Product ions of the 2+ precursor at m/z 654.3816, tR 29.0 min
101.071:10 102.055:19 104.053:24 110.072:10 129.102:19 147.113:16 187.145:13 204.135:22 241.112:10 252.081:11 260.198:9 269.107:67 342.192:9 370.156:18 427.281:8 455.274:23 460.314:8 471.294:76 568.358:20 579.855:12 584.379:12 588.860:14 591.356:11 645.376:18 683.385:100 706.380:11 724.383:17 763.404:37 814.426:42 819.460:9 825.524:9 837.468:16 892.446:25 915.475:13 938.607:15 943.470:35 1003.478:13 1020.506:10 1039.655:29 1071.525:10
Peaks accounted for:
101.071	imm(Q)
104.053	imm(M)
110.072	imm(H)
129.102	y1-H2O
147.113	y1
204.135	y2
241.112	a2
269.107	b2
370.156	b3
471.294	y5
579.855	y11-H2O^2+
584.379	y6
588.860	y11^2+
645.376	p-H2O^2+
724.383	b6
819.460	b7-H2O
825.524	y8
837.468	b7
938.607	y9
1039.655	y10
First choice: MHTLQLLPGIGK (99%)
PTMs: none | Calculated monoisotopic mass: 1306.7431 Da | Precursor error: +4.2 ppm | Explained intensity: 50% | Source protein: Conserved hypothetical archaeal protein (MMP0091, Q6M127) | Species: Methanococcus maripaludis | Neutral mass: 1306.749 Da
Probable second peptide in the scan: RGQILDMEQEGDMSIIK [z=3] - y2 260.198, b3 342.192, b4 455.274, y4 460.314, b5 568.358, y5 591.356, b6 683.385, y6 706.380, y7 763.404, b7 814.426, y8 892.446, b8 943.470, y9 1020.506, b9 1071.525

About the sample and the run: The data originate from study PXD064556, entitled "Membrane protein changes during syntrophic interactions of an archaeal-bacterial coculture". Organisms in this study: Nitratidesulfovibrio vulgaris str. Hildenborough and Methanococcus maripaludis S2. Experimental condition: treatment: monoculture; material: whole cells; medium: CCMA medium, anaerobic, 37 °C; time: stationary phase. enzyme=trypsin. Instrument: Orbitrap Exploris 480; fragmentation: HCD.